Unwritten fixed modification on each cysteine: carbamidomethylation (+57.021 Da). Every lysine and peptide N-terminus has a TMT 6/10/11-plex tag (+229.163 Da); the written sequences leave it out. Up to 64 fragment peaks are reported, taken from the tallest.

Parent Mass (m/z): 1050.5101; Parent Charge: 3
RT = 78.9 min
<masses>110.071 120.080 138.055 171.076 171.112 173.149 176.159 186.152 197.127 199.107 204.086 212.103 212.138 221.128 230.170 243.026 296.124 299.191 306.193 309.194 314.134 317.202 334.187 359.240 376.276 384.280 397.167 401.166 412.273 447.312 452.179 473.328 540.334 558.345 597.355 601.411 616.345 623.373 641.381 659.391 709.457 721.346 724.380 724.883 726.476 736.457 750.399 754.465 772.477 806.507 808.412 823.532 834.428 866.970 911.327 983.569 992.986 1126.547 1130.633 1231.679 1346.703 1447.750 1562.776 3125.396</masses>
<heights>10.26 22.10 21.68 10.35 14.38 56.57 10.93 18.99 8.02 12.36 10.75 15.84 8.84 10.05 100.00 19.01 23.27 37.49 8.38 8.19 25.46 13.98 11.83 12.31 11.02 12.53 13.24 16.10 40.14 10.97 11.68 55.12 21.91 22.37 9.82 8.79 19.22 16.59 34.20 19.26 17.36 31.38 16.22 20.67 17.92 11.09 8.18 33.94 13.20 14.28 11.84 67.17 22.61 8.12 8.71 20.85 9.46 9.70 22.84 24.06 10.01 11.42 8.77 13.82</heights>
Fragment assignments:
376.276  y1
473.328  y2
726.476  y4
823.532  y5
412.273  y5(2+)
983.569  y6
1130.633  y7
1231.679  y8
616.345  y8(2+)
1346.703  y9
1447.750  y10
724.380  y10(2+)
1562.776  y11
992.986  y15(2+)
317.202  b1
558.345  b3
659.391  b4
772.477  b5
709.457  y4-NH3
806.507  y5-NH3
540.334  b3-H2O
641.381  b4-H2O
754.465  b5-H2O
120.080  F immonium
230.170  whole tag
724.883  y10(2+) M+1
Proposed sequence: SLQTLPT(+79.97)DSSTFDTDTFCPPRPK
Chance of being right: 80%
Competing matches: S(+79.97)LQTLPTDSSTFDTDTFCPPRPK [10%]
Organism: Homo sapiens

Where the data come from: The sample material stems from Homo sapiens. Proteins were subjected to digestion with trypsin. Which instrument? Q Exactive.